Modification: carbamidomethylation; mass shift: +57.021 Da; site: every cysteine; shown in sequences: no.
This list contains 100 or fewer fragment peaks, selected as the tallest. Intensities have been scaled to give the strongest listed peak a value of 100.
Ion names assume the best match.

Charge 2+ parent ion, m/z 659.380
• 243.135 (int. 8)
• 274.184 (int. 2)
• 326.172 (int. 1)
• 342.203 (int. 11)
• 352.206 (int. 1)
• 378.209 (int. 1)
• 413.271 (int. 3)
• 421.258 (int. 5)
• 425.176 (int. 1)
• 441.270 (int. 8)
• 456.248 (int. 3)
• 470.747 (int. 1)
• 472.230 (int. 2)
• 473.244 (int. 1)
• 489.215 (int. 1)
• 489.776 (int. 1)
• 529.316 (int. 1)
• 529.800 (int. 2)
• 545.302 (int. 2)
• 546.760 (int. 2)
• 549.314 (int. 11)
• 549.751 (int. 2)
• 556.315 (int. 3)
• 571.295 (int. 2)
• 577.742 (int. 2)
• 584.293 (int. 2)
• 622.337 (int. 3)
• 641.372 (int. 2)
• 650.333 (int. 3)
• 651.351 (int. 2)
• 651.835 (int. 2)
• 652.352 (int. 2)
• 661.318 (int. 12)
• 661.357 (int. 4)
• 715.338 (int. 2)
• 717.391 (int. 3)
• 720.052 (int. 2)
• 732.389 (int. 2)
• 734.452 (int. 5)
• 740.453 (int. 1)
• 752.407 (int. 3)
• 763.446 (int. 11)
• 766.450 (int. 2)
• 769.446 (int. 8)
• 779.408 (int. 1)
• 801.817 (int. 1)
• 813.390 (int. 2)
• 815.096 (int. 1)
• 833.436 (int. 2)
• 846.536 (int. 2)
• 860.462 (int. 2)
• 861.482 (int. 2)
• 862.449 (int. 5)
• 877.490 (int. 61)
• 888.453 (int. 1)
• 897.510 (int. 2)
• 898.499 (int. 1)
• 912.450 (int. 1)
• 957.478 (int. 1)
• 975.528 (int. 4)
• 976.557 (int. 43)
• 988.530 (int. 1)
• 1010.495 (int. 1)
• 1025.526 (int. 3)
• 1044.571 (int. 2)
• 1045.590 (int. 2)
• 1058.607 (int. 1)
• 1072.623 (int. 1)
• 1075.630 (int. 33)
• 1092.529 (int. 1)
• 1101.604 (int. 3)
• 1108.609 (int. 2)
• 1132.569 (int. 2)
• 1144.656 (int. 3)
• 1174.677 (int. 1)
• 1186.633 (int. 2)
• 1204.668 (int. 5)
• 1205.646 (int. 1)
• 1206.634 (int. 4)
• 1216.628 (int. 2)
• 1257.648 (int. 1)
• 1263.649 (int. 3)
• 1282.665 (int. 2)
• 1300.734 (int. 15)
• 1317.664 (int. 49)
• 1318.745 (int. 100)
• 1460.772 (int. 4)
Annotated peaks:
243.14 → b2
274.18 → y2
342.20 → b3
421.26 → y3
441.27 → b4
529.80 → y8-17^2
549.31 → y4
763.45 → y5
769.45 → b6
860.46 → y6-17
877.49 → y6
897.51 → b7
976.56 → y7
1044.57 → b8
1058.61 → y8-17
1075.63 → y8
1204.67 → y9
Peptide: LEVVNK(+86.04)QFVR 90%
Mods: hydroxyisobutyrylation on K6; Elemental formula: C60H100N16O17; Theoretical neutral mass: 1316.7452 Da; Explained intensity: 41%; Source protein: Mitochondrial inner membrane m-AAA protease component AFG3L1 (Afg3l1, Q920A7); Organism: Mus musculus; Order taken from the database: V9-R10

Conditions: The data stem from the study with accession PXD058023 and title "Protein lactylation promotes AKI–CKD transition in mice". Organism of origin: Mus musculus. Sample details: material: kidney. The protein sample was treated with trypsin for digestion. Instrument: timsTOF Pro. The software merged each recognised isotope cluster into one peak at charge 1.